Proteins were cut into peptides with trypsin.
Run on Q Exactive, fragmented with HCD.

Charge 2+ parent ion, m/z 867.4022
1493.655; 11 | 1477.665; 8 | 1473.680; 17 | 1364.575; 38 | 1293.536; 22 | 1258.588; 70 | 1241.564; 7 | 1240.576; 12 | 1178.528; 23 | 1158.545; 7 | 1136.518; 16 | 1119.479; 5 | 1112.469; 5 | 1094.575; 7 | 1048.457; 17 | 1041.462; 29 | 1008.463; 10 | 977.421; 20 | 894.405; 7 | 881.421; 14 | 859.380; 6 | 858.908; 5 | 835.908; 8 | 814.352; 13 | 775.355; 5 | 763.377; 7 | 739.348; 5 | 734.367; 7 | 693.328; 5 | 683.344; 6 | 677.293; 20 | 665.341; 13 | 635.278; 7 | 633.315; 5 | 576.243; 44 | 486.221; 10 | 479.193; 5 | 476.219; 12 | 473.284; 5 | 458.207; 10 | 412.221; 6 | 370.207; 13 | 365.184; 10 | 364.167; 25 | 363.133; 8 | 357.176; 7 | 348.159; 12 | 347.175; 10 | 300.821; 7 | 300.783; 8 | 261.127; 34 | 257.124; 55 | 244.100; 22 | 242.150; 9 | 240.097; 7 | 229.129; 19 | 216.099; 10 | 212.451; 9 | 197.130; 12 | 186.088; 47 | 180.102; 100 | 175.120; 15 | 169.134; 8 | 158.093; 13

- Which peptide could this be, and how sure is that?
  {"LM(+15.99)SQPLAYHTPDC(+57.02)GK": "high"}

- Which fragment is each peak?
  {"197.130": "b2-CH4SO", "261.127": "b2", "348.159": "b3", "363.133": "int M(+15.99)SQ", "364.167": "y3", "412.221": "b4-CH4SO", "458.207": "b4-H2O", "476.219": "b4", "479.193": "y4", "576.243": "y5", "677.293": "y6", "814.352": "y7", "977.421": "y8", "1048.457": "y9", "1240.576": "y11-H2O", "1241.564": "y11-NH3", "1258.588": "y11", "1473.680": "y13"}